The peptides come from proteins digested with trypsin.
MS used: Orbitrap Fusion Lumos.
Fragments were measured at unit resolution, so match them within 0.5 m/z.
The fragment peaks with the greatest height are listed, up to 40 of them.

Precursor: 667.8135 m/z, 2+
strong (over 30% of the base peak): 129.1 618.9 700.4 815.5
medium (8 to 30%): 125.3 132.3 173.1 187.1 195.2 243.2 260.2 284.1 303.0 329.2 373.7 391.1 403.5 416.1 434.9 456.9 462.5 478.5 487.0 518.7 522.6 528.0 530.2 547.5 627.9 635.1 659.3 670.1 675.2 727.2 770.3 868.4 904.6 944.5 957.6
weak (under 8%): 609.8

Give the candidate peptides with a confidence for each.
KMMEDGINSPGR (almost certain, 99%)

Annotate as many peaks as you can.
b2-NH3 = 243.2, b2 = 260.2, y3 = 329.2, b3 = 391.1, y4 = 416.1, y5 = 530.2, b5 = 635.1, b6-NH3 = 675.2, y7 = 700.4, y8 = 815.5, y9 = 944.5

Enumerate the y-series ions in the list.
y3, y4, y5, y7, y8 and y9.

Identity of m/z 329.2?
The peak at m/z 329.2 comes from y3, that is, the last 3 residues (PGR), charge 1+.